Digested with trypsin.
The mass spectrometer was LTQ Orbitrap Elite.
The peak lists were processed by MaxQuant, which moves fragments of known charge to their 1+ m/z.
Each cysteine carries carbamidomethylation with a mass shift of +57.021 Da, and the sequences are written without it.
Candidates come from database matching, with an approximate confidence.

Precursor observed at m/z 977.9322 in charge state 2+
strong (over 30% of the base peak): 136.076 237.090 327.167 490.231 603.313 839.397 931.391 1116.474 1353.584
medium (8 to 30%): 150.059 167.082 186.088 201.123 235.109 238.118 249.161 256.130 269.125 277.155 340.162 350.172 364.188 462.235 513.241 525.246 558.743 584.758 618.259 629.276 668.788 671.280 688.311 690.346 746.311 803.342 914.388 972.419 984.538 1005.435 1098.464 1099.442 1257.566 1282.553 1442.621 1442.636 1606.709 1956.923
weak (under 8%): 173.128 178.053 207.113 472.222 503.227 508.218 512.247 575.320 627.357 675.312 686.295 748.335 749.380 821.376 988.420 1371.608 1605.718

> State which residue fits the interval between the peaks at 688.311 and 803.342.
gap=115.031; residue=aspartate (D); residue mass=115.027

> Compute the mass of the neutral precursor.
First m/z − 1.00728, then × 2: 1953.850 Da.

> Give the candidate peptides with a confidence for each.
- GQPGNAYDGAGQPSAAYLSM: very strong, 99%

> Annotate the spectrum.
* 136.076 = imm. Y
* 150.059 = y1
* 173.128 = internal LS-CO
* 186.088 = b2
* 201.123 = internal LS
* 207.113 = internal AY-CO
* 235.109 = internal AY
* 237.090 = y2
* 238.118 = internal PSA-H2O
* 249.161 = internal YL-CO
* 256.130 = internal PSA
* 269.125 = internal PGN
* 277.155 = internal YL
* 327.167 = internal PSAA
* 340.162 = b4
* 350.172 = y3
* 364.188 = internal YLS
* 490.231 = internal PSAAY
* 503.227 = internal PGNAY
* 508.218 = b6-NH3
* 513.241 = y4
* 525.246 = b6
* 603.313 = internal PSAAYL
* 671.280 = b7-NH3
* 688.311 = b7
* 803.342 = b8
* 821.376 = y8-H2O
* 839.397 = y8
* 931.391 = b10
* 988.420 = b11
* 1098.464 = b12-H2O
* 1099.442 = b12-NH3
* 1116.474 = b12
* 1282.553 = b14-H2O
* 1353.584 = b15-H2O
* 1371.608 = b15
* 1442.636 = b16
* 1605.718 = b17

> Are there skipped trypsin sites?
Count: 0.

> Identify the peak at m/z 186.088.
m/z 186.088 is b2: the first 2 residues (GQ), charge 1+.